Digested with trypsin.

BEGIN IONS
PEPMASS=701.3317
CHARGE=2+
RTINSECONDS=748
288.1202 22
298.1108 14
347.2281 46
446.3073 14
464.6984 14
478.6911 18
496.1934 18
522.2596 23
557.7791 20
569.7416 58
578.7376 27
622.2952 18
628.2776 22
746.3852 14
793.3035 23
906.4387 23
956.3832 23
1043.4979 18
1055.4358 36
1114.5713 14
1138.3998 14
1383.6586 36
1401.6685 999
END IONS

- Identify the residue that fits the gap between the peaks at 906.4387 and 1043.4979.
  The residue mass of histidine (H) is 137.0589, which matches the gap of 137.0592.

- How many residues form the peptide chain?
  12 amino acid residues.

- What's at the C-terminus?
  Lysine, symbol K.

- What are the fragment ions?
  288.1202	b3
347.2281	y3
478.6911	b8++
522.2596	y8++
557.7791	y9++
569.7416	b10-H2O++
578.7376	b10++
622.2952	y10++
628.2776	b11++
793.3035	b7
906.4387	y7
956.3832	b8
1043.4979	y8
1055.4358	b9

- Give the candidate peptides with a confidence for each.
  ASEAHC(+57.02)HYVTVK
Probability: 99%

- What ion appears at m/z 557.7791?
  m/z 557.7791 is assigned as y9++, that is, the last 9 residues (AHCHYVTVK), charge 2+.

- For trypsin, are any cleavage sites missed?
  It has none.

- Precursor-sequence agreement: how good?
  The computed m/z is 701.3326; the error is therefore -1.3 ppm.